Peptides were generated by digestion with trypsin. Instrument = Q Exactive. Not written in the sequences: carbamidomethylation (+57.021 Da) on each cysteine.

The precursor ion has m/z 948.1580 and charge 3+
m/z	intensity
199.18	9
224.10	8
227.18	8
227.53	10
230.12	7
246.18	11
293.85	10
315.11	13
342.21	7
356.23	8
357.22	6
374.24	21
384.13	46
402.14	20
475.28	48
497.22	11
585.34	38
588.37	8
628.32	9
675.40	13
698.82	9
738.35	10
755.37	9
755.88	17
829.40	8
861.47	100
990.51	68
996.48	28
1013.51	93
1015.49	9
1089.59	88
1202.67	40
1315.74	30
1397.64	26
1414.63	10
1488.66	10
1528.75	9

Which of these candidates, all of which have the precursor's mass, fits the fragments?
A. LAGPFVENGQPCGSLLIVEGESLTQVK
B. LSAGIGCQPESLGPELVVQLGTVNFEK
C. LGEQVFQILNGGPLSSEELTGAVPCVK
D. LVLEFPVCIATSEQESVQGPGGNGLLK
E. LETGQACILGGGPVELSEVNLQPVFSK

A (LAGPFVENGQPCGSLLIVEGESLTQVK). How many b and y ions match? 13 for A, 0 for B, 1 for C, 0 for D and 0 for E.

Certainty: confident
Assigned peaks: [(199.18, "internal LL-CO"), (227.18, "internal LL"), (230.12, "internal TQ"), (246.18, "y2"), (315.11, "internal PCG"), (356.23, "y3-H2O"), (357.22, "y3-NH3"), (374.24, "y3"), (402.14, "internal PCGS"), (475.28, "y4"), (585.34, "b6"), (588.37, "y5"), (675.40, "y6"), (861.47, "y8"), (990.51, "y9"), (996.48, "b10-NH3"), (1013.51, "b10"), (1089.59, "y10"), (1202.67, "y11"), (1315.74, "y12"), (1397.64, "b14-NH3"), (1414.63, "b14")]